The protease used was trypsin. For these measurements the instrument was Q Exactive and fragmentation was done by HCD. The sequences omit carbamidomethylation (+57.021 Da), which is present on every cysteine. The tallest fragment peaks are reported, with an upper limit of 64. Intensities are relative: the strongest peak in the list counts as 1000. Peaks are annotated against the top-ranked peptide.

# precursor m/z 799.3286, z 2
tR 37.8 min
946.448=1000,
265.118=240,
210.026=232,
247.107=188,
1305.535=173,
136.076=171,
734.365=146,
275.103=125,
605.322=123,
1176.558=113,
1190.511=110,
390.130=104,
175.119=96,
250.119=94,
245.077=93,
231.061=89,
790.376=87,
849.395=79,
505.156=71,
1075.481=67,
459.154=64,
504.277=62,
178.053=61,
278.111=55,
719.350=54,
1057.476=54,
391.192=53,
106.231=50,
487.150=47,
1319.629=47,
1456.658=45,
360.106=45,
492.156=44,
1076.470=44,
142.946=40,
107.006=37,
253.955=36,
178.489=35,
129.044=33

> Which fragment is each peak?
175.119 = y1 +R; 391.192 = y3 +SE; 504.277 = y4 +L; 605.322 = y5 +T; 734.365 = y6 +E; 849.395 = y7 +D; 946.448 = y8 +P; 1075.481 = y9 +E; 1190.511 = y10 +D; 1305.535 = y11 +D; 1057.476 = y9-H2O; 275.103 = b2-H2O; 390.130 = b3-H2O; 505.156 = b4-H2O; 265.118 = a2; 231.061 = internal-DD; 245.077 = internal-DE; 136.076 = imm Y

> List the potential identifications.
EYDDEPDETLSER
Match probability: 99%

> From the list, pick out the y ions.
y1, y3, y4, y5, y6, y7, y8, y9, y10 and y11.

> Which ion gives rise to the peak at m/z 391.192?
For m/z 391.192, the assignment is y3: the last 3 residues (SER), charge 1+.